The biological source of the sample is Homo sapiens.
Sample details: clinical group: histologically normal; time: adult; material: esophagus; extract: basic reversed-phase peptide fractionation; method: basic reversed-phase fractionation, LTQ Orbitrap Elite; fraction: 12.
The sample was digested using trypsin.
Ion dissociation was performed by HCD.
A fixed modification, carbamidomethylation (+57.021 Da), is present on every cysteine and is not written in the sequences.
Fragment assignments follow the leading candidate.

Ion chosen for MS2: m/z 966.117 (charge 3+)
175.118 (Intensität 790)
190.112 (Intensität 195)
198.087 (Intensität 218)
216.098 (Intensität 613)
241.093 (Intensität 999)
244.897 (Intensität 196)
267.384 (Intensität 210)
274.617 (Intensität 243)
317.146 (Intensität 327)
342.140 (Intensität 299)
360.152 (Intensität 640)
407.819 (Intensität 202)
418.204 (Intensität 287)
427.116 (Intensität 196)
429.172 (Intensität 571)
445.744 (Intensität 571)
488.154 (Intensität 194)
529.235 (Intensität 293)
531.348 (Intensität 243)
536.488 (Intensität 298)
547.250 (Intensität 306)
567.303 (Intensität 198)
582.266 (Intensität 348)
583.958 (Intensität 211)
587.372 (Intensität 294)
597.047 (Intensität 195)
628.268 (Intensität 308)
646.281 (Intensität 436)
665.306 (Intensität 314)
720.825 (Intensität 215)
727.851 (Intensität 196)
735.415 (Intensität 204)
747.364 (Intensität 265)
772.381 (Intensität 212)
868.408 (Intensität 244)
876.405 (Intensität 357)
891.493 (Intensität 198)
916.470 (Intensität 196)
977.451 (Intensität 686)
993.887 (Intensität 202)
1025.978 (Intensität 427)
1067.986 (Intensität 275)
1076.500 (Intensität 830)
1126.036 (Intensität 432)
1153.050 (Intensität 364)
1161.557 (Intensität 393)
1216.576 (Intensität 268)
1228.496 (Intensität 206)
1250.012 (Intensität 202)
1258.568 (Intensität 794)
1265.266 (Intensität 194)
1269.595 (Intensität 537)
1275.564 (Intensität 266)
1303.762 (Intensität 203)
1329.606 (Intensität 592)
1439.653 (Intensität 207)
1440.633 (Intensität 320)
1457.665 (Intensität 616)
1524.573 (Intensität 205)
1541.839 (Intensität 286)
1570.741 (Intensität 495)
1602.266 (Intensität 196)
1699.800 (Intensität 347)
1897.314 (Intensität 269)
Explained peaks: b2-H2O 241.09, y20++ 1076.50, y11 1258.57, y1 175.12, y8 977.45, b3 360.15, y13 1457.67, internal-SQ 216.10, y12 1329.61, b4-H2O 429.17, y14 1570.74, b6 646.28, b22++ 1126.04, y19++ 1025.98, y22++ 1161.56, y22-NH3++ 1153.05, y7 876.41, internal-QTS 317.15, y13-NH3 1440.63, y12++ 665.31, b6-H2O 628.27, y4 547.25, b3-H2O 342.14, y4-H2O 529.24, y3 418.20, y20-NH3++ 1067.99, y23-H2O++ 1216.58, y6 747.36, internal-SQ-H2O 198.09, y13-NH3++ 720.83, y13-H2O 1439.65
Hits:
- [Carbamyl]-SQTSQAVTGGHTQIQAGSHTETVEQDR - 99%
Mods: carbamylation on the N-terminus | Chemical formula: C115H186N40O48 | Monoisotopic mass: 2895.3343 Da | Explained intensity: 63% | Species: Homo sapiens | Observed mass: 2895.329 Da